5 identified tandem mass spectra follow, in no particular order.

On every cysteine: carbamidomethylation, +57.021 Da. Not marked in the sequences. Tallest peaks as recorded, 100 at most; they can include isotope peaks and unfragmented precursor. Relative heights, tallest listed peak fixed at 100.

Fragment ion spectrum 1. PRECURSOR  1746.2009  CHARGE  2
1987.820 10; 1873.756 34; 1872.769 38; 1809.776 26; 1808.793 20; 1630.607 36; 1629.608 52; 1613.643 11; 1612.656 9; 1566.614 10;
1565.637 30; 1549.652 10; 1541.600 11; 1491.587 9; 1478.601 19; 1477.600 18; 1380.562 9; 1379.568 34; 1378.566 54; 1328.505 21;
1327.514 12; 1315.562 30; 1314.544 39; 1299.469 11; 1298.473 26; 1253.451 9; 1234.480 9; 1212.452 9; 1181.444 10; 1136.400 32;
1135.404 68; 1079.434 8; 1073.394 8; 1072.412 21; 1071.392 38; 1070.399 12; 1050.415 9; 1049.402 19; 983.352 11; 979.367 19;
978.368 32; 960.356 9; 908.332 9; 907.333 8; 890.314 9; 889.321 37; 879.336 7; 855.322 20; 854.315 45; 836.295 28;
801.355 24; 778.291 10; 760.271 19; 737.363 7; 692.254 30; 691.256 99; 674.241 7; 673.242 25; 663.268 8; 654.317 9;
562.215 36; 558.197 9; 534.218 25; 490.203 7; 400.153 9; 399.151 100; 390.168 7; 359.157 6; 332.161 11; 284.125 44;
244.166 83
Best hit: [Acetyl]-SYPADDYESEAAYDPYAYPSDYDM[Oxidation]HTGDPK - high
Formula: C154H203N33O59S
Intensity explained: 48%
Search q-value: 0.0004
Organism: Homo sapiens
Precursor neutral mass: 3490.387 Da
Annotated peaks:
  244.166 y2
  284.125 PAD internal
  332.161 YPA internal
  359.157 SEAA internal
  390.168 b3
  399.151 PADD internal
  400.153 PADD internal M+1
  562.215 PADDY internal
  654.317 y6
  673.242 b6-H2O
  674.241 b6-H2O M+1
  691.256 b6
  692.254 b6 M+1
  801.355 y7
  836.295 b7-H2O
  854.315 b7
  855.322 b7 M+1
  983.352 b8
  1070.399 b9
  1079.434 y9
  1181.444 b10-H2O
  1378.566 y12
  1379.568 y12 M+1
  1380.562 y12 M+2
  1541.600 y13
  1612.656 y14
  1872.769 y16
  1987.820 y17

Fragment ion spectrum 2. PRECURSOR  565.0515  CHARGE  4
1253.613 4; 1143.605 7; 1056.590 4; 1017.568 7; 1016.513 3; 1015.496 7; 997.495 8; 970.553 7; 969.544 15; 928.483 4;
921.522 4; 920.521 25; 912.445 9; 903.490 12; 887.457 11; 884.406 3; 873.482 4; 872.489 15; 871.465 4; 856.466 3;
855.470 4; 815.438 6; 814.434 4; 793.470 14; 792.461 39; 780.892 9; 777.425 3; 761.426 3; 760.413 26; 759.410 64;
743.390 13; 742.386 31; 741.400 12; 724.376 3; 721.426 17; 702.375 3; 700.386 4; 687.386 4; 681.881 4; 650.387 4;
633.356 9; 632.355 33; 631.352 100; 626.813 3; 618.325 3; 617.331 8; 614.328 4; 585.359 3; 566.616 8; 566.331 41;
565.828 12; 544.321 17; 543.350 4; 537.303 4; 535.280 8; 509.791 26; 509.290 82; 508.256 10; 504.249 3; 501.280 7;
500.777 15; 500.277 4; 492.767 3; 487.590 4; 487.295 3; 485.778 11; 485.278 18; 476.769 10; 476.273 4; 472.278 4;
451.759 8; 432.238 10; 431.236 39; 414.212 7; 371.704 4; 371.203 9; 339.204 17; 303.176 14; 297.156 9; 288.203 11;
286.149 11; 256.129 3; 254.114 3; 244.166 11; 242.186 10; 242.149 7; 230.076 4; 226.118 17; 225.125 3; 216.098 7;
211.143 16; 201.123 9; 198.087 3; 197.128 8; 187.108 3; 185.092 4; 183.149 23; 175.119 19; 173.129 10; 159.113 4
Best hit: LKETIDNNSVSSPLQSLQQR - very high
Formula: C94H161N29O35
Intensity explained: 57%
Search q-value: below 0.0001
Organism: Homo sapiens
Precursor neutral mass: 2256.177 Da
Annotated peaks:
  159.113 SV-CO internal
  173.129 SL-CO internal
  175.119 y1
  183.149 PL-CO internal
  185.092 SP internal
  187.108 SV internal
  198.087 QS-H2O internal
  201.123 SL internal
  211.143 PL internal
  216.098 QS internal
  230.076 DN internal
  242.149 LQ internal
  242.186 b2
  286.149 y2-NH3
  303.176 y2
  339.204 PLQ internal
  371.203 y6-H2O^2+
  371.704 y6-H2O^2+ M+1
  414.212 y3-NH3
  431.236 y3
  432.238 y3 M+1
  472.278 b4
  476.273 y8-H2O^2+
  476.769 y8-NH3^2+
  485.278 y8^2+
  485.778 y8^2+ M+1
  508.256 b9^2+
  544.321 y4
  585.359 b5
  614.328 y5-NH3
  631.352 y5
  632.355 y5 M+1
  633.356 y5 M+2
  700.386 b6
  741.400 y6-H2O
  742.386 y6-NH3
  743.390 y6-NH3 M+1
  759.410 y6
  760.413 y6 M+1
  814.434 b7
  855.470 y7-NH3
  856.466 y7-NH3 M+1
  872.489 y7
  928.483 b8
  969.544 y8
  970.553 y8 M+1
  997.495 b9-H2O
  1015.496 b9
  1056.590 y9
  1143.605 y10

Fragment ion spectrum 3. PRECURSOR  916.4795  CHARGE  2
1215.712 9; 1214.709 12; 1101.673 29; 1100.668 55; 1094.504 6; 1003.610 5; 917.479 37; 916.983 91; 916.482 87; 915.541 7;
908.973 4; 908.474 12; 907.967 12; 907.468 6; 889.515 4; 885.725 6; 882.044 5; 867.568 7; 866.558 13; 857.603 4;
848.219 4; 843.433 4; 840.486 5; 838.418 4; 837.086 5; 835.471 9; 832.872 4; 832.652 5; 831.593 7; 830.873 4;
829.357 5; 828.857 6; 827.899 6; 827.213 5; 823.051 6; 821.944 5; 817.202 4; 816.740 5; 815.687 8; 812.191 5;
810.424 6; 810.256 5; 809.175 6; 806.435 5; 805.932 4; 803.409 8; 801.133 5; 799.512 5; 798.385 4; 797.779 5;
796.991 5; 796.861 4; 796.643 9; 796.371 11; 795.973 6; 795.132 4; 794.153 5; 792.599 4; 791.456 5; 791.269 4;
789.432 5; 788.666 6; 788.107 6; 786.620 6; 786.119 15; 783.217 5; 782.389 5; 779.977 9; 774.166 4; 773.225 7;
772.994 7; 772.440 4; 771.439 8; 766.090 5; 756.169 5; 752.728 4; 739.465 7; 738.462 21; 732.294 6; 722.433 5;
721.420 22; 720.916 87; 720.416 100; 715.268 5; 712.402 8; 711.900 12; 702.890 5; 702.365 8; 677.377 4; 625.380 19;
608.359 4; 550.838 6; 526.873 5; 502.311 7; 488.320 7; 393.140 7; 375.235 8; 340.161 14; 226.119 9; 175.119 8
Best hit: YGGDPQNPHKLHIVTR - very high
Formula: C81H126N26O23
Intensity explained: 68%
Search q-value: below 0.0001
Organism: Homo sapiens
Precursor neutral mass: 1830.944 Da
Annotated peaks:
  175.119 y1
  226.119 PQ internal
  340.161 PQN internal
  375.235 y3
  393.140 b4
  488.320 y4
  502.311 y8^2+
  550.838 y9^2+
  625.380 y5
  702.365 PQNPHK internal
  711.900 y12-NH3^2+
  712.402 y12-NH3^2+ M+1
  715.268 b7-NH3
  720.416 y12^2+
  720.916 y12^2+ M+1
  721.420 y12^2+ M+2
  732.294 b7
  738.462 y6
  739.465 y6 M+1
  806.435 y14^2+
  866.558 y7
  867.568 y7 M+1
  907.468 p-H2O^2+
  907.967 p-NH3^2+
  908.474 p-NH3^2+ M+1
  908.973 p-NH3^2+ M+2
  916.482 p^2+
  916.983 p^2+ M+1
  917.479 p^2+ M+2
  1003.610 y8
  1094.504 b10
  1100.668 y9
  1101.673 y9 M+1
  1214.709 y10
  1215.712 y10 M+1

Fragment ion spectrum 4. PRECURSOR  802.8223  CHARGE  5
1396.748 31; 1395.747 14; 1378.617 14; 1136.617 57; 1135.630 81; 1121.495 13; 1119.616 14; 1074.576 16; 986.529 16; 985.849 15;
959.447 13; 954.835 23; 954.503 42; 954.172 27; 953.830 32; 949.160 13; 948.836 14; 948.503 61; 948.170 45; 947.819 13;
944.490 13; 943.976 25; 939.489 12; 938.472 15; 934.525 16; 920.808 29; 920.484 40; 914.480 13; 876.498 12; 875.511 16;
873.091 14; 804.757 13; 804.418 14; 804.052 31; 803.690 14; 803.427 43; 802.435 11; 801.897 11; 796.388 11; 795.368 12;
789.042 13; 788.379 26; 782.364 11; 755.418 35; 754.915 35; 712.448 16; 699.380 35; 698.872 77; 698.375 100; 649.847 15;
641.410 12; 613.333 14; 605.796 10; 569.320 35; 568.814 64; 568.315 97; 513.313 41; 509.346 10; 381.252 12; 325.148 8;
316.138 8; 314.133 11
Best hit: YPSYGLNYYQQKPVALINNQFLPYPYYAKPAAVR - high
Formula: C193H277N45O49
Intensity explained: 45%
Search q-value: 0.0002
Organism: Bos taurus
Precursor neutral mass: 4009.075 Da
Annotated peaks:
  381.252 PVAL internal
  513.313 y5
  568.315 y10^2+
  568.814 y10^2+ M+1
  569.320 y10^2+ M+2
  641.410 y6
  649.847 y11^2+
  698.375 y12^2+
  698.872 y12^2+ M+1
  699.380 y12^2+ M+2
  712.448 y7
  754.915 y13^2+
  755.418 y13^2+ M+1
  795.368 b7
  875.511 y8
  1119.616 y19^2+
  1121.495 b9
  1135.630 y10
  1395.747 y12

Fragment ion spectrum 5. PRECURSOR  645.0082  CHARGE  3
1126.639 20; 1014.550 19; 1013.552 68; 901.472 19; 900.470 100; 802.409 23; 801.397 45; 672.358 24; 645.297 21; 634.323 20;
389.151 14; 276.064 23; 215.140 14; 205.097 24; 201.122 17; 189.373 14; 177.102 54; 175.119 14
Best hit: GFLCDITLIVENVHFR - high
Formula: C88H137N23O24S
Intensity explained: 82%
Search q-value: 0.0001
Organism: Homo sapiens
Precursor neutral mass: 1932.003 Da
Annotated peaks:
  175.119 y1
  177.102 a2
  205.097 b2
  215.140 IT internal
  276.064 CD internal
  389.151 LCD internal
  672.358 y5
  801.397 y6
  900.470 y7
  901.472 y7 M+1
  1013.552 y8
  1014.550 y8 M+1
  1126.639 y9

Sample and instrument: Sample: Homo sapiens. Sample conditions: strain: HEK293T; material: cells; treatment: paclitaxel (mitotic arrest); time: mitosis; medium: DMEM with 10% fetal bovine serum; extract: anti-FLAG immunoprecipitation, in-gel digest. Enzyme used for proteolysis: trypsin. Fragmentation was carried out by HCD, with Q Exactive HF as the instrument.